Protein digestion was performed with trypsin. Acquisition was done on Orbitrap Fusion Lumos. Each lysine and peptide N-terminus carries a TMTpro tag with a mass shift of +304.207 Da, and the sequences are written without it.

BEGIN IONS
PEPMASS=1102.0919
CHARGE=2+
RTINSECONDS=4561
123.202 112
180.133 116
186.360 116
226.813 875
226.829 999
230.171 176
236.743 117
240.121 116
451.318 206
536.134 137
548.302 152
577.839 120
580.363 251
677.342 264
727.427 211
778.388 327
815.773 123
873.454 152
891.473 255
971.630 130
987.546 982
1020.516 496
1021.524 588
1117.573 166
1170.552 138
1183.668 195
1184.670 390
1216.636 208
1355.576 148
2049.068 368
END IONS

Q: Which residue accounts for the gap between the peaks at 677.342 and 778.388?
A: The interval measures 101.046 and matches threonine (T), residue mass 101.048.

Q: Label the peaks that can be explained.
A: y1 at 451.32; b2 at 548.30; y2 at 580.36; b3 at 677.34; y3 at 727.43; b4 at 778.39; b5 at 891.47; y5 at 987.55; b6 at 1020.52; b6 13C at 1021.52; b7 at 1117.57; y7 at 1183.67; b8 at 1216.64

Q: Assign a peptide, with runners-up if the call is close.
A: NEETLEPVPYFQ(deam)K
Confidence: very strong